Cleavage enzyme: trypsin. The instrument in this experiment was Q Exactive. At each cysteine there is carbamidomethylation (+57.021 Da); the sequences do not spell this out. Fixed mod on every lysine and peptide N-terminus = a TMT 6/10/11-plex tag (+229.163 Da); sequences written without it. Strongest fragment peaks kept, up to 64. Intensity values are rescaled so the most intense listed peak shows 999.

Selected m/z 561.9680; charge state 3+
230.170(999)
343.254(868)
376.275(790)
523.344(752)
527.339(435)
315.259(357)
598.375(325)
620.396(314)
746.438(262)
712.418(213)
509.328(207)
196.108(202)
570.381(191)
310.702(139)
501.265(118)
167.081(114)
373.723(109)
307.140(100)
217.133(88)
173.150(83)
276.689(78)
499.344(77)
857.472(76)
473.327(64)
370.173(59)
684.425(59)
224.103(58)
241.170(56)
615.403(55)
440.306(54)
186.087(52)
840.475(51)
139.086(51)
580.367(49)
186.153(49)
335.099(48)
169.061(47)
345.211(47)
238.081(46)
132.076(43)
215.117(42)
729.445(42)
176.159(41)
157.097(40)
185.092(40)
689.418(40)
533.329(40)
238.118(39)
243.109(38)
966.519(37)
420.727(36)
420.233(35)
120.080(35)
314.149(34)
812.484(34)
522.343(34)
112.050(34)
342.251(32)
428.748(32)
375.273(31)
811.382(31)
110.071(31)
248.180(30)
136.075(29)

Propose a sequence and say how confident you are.
1. LPSANQGS[Phospho]PFK: very strong

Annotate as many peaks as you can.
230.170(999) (whole tag)
343.254(868) (b1)
376.275(790) (y1)
523.344(752) (y2)
527.339(435) (b3)
315.259(357) (a1)
598.375(325) (b4)
620.396(314) (y3)
746.438(262) (y5-H3PO4)
712.418(213) (b5)
509.328(207) (b3-H2O)
196.108(202) (unassigned)
570.381(191) (a4)
310.702(139) (y3²⁺)
501.265(118) (unassigned)
167.081(114) (internal-PS-H2O)
373.723(109) (y5-H3PO4²⁺)
307.140(100) (unassigned)
217.133(88) (unassigned)
173.150(83) (unassigned)
276.689(78) (unassigned)
499.344(77) (a3)
857.472(76) (unassigned)
473.327(64) (unassigned)
370.173(59) (internal-PSAN)
684.425(59) (a5)
224.103(58) (unassigned)
241.170(56) (unassigned)
615.403(55) (unassigned)
440.306(54) (b2)
186.087(52) (internal-AN)
840.475(51) (b6)
139.086(51) (unassigned)
580.367(49) (b4-H2O)
186.153(49) (unassigned)
335.099(48) (unassigned)
169.061(47) (unassigned)
345.211(47) (y4-H3PO4²⁺)
238.081(46) (unassigned)
132.076(43) (unassigned)
215.117(42) (unassigned)
729.445(42) (unassigned)
176.159(41) (unassigned)
157.097(40) (internal-PS-CO)
185.092(40) (internal-PS)
689.418(40) (y4-H3PO4)
533.329(40) (unassigned)
238.118(39) (unassigned)
243.109(38) (internal-NQ)
966.519(37) (b8-H3PO4)
420.727(36) (unassigned)
420.233(35) (unassigned)
120.080(35) (F immonium)
314.149(34) (unassigned)
812.484(34) (a6)
522.343(34) (unassigned)
112.050(34) (unassigned)
342.251(32) (unassigned)
428.748(32) (unassigned)
375.273(31) (unassigned)
811.382(31) (unassigned)
110.071(31) (unassigned)
248.180(30) (unassigned)
136.075(29) (unassigned)

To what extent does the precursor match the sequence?
+1.4 ppm, based on a calculated m/z of 561.9672.